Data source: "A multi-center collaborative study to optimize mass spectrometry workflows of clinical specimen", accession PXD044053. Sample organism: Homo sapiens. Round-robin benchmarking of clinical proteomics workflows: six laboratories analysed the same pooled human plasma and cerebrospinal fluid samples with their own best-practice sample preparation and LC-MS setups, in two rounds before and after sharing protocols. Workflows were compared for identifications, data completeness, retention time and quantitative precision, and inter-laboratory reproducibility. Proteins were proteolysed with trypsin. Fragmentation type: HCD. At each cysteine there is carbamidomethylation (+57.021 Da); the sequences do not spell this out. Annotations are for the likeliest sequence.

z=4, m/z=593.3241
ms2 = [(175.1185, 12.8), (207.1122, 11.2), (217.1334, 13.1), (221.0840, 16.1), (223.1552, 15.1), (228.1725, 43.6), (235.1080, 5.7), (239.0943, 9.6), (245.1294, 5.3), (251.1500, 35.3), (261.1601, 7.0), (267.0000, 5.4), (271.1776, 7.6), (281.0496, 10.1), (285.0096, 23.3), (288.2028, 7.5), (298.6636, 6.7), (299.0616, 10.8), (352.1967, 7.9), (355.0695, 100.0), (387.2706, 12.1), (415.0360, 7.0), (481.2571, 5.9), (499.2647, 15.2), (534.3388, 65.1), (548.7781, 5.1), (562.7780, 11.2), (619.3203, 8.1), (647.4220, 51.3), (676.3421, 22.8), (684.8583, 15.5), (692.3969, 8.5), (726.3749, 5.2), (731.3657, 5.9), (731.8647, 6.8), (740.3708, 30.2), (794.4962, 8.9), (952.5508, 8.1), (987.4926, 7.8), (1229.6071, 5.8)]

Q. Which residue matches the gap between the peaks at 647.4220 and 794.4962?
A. The two peaks differ by 147.0742; this matches phenylalanine (F), residue mass 147.0684.

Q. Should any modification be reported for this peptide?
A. No reportable modification.

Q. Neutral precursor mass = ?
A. A neutral mass of 2369.267 Da follows from (m/z − 1.00728) × 4.

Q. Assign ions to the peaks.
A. y1 (175.1185) | y2 (288.2028) | y3 (387.2706) | y4 (534.3388) | y5 (647.4220) | y6 (794.4962) | y11(2+) (692.3969) | b2 (251.1500) | b3 (352.1967) | b4 (499.2647) | b5(2+) (298.6636) | b8 (987.4926) | b9(2+) (562.7780) | b10(2+) (619.3203) | b11(2+) (676.3421) | b12(2+) (740.3708) | y2-NH3 (271.1776) | b4-H2O (481.2571) | b12-H2O(2+) (731.3657) | b12-NH3(2+) (731.8647) | a2 (223.1552) | internal FP-CO (217.1334) | internal FP (245.1294) | internal FI (261.1601)

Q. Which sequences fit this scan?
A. {"HLTFPLDYHLNQPFIFVLR": 0.99}